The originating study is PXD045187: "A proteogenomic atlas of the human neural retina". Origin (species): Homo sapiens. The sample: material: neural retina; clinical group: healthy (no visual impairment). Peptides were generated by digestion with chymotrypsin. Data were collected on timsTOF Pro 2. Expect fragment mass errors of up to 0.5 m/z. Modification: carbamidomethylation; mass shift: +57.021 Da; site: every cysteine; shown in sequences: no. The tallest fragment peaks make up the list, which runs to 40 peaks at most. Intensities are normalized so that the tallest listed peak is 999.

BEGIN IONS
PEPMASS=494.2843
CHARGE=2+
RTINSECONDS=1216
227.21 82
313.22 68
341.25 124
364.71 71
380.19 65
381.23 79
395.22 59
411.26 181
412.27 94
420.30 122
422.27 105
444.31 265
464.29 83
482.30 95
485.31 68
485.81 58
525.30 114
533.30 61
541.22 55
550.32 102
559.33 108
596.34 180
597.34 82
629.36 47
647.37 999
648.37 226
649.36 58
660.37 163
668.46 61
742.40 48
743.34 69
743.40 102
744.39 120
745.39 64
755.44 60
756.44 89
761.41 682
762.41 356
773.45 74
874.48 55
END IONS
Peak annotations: {"y4": 422.27, "y5": 550.32, "y6": 647.37, "y7": 761.41, "y7^2": 381.23, "y8": 874.48, "b2": 227.21, "b3": 341.25, "y5-NH3": 533.30, "y6-H2O": 629.36, "y7-H2O": 743.40, "y7-NH3": 744.39, "b4-H2O": 420.30, "a3": 313.22, "precursor-H2O^2": 485.31, "y6 iso1": 648.37, "y7-NH3 iso1": 745.39, "y7 iso1": 762.41}
Possible identities:
- LINPQGKAF: 99%
Mods: none | Formula: C46H74N12O12 | Bonds covered: 5 of 8 | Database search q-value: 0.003 | Precursor neutral mass: 986.554 Da | Residues whose order the peaks leave open: G6-F9